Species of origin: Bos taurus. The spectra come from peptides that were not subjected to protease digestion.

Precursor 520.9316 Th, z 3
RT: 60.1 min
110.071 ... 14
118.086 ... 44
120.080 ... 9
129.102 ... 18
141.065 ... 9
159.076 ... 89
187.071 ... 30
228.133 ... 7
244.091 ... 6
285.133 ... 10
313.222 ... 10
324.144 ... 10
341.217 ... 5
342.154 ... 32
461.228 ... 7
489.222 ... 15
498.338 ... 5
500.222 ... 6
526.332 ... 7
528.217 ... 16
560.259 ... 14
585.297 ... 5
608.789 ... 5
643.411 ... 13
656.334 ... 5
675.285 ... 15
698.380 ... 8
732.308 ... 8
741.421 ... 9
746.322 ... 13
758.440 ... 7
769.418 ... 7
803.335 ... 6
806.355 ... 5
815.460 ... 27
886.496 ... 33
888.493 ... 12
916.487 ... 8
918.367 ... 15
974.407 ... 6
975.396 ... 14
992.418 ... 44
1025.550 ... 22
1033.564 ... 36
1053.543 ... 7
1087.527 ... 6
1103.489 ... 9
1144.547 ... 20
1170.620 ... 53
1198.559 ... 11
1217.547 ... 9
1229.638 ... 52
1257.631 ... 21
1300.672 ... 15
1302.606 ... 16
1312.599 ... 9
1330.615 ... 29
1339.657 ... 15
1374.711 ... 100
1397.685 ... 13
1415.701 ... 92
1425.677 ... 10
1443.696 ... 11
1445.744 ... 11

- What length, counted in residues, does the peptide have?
  Length: 16 residues.

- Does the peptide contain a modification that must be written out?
  No, none to report.

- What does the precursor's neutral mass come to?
  1559.773 Da; that is (m/z − 1.00728) times 3.

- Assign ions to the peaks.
  y1+ 118.09 | y7+ 643.41 | y8+ 758.44 | y9+ 815.46 | y10+ 886.50 | y11+ 1033.56 | y12+ 1170.62 | y14+ 1374.71 | y15+ 1445.74 | b2+ 187.07 | b3+ 244.09 | b5+ 528.22 | b6+ 675.29 | b7+ 746.32 | b9+ 918.37 | b10+ 975.40 | b11+ 1103.49 | b12++ 608.79 | b14+ 1330.62 | b15+ 1443.70 | y13-NH3+ 1300.67 | b12-H2O+ 1198.56 | b14-H2O+ 1312.60 | b15-H2O+ 1425.68 | a2+ 159.08 | a5+ 500.22 | a15+ 1415.70 | internal LGG 228.13 | internal FH 285.13 | internal LGGI 341.22 | internal GFH 342.15 | internal GFHF 489.22 | Imm-H 110.07 | Imm-F 120.08

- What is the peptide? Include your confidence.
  {"DAGFHFAGDGKLGGIV": "99%"}

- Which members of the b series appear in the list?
  b2, b3, b5, b6, b7, b9, b10, b11, b12, b14 and b15.

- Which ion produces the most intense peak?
  Identity of m/z 1374.711: y14+ - the last 14 residues (GFHFAGDGKLGGIV), charge 1+.